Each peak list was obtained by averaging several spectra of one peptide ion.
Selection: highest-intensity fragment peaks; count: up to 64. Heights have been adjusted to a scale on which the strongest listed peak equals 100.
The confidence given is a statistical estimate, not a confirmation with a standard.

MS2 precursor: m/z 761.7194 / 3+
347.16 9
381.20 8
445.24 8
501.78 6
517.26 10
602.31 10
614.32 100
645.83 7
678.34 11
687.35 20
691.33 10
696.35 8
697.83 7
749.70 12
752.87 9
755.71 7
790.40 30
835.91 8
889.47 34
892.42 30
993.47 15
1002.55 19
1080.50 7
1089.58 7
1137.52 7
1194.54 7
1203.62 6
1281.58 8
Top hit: KDLYGNVVLSGGSTMFPGIGDR (99%)
Molecular formula: C100H159N27O32S; Monoisotopic mass: 2282.1365 Da
Peaks accounted for: 347.16 is y3, 381.20 is y7(2+), 445.24 is b8(2+), 501.78 is b9(2+), 517.26 is y5, 602.31 is b12(2+), 614.32 is y6, 645.83 is b13(2+), 687.35 is b14-H2O(2+), 691.33 is b6, 696.35 is b14(2+), 697.83 is y14(2+), 752.87 is b15-H2O(2+), 755.71 is precursor-H2O(3+), 790.40 is b7, 889.47 is b8, 892.42 is y8, 993.47 is y9, 1002.55 is b9, 1080.50 is y10, 1089.58 is b10, 1137.52 is y11, 1194.54 is y12, 1203.62 is b12, 1281.58 is y13

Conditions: The sample was taken from Zea mays. Fragmentation method: CID.